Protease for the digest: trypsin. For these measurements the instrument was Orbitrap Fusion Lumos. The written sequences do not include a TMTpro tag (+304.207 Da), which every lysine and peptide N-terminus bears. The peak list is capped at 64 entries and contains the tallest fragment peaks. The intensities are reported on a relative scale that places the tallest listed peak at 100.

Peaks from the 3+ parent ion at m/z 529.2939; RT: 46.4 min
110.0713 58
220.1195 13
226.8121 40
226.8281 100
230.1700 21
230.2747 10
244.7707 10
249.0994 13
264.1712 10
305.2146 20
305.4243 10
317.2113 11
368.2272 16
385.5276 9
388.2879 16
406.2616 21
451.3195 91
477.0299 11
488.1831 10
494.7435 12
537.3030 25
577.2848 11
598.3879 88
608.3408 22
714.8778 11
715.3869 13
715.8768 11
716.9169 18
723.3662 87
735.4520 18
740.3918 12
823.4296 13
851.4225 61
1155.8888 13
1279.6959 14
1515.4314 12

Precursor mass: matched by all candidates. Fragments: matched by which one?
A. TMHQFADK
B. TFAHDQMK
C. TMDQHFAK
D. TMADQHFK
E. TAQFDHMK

D, peptide TMADQHFK. Matched fragment ions of the b and y series: 3 for A, 2 for B, 3 for C, 10 for D and 2 for E.

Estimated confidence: very high
Matched peaks: 451.3195 y(1), 598.3879 y(2), 735.4520 y(3), 368.2272 y(3)^2, 406.2616 b(1), 537.3030 b(2), 608.3408 b(3), 723.3662 b(4), 851.4225 b(5), 494.7435 b(6)^2, 823.4296 a(5), 110.0713 Imm-H, 305.2146 tag ion